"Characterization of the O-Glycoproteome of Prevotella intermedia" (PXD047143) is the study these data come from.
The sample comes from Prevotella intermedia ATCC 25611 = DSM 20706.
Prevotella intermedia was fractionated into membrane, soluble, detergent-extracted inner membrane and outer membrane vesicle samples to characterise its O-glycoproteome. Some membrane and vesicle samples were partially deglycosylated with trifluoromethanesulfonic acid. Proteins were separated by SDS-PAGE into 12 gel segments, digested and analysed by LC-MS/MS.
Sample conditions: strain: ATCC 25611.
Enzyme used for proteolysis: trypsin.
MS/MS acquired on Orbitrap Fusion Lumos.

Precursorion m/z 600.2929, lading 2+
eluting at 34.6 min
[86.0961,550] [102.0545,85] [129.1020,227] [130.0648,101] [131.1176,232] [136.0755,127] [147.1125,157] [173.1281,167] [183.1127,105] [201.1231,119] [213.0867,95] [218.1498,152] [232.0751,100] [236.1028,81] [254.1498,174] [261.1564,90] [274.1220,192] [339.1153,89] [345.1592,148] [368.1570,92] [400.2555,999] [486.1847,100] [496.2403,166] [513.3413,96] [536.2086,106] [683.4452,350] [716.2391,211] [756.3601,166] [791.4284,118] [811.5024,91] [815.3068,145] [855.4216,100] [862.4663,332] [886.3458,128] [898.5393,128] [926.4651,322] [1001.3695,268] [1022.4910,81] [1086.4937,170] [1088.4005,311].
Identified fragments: 147.11: y1 +K | 218.15: y2 +A | 496.24: y4 +YD | 756.36: y6 +M[Oxidation]L | 855.42: y7 +V | 926.47: y8 +A | 1086.49: y9 +C[Carbamidomethyl] | 274.12: b2 +IC[Carbamidomethyl] | 345.16: b3 +A | 129.10: y1-18 | 201.12: y2-17 | 791.43: y7-64 | 862.47: y8-64 | 1022.49: y9-64 | 86.10: immonium L/I | 136.08: immonium Y
Ranking:
1) IC[Carbamidomethyl]AVM[Oxidation]LYDAK | 99%
Modified residues: carbamidomethylation on C2 and oxidation on M5 | Molecular formula: C52H86N12O16S2 | Explained intensity: 42% | Protein: 2-amino-3-ketobutyrate coenzyme A ligase (kbl, A0A2G9II59) | Protein positions: 324-333 | Specificity: one end was not made by the enzyme | Order taken from the database: M5-L6, Y7-D8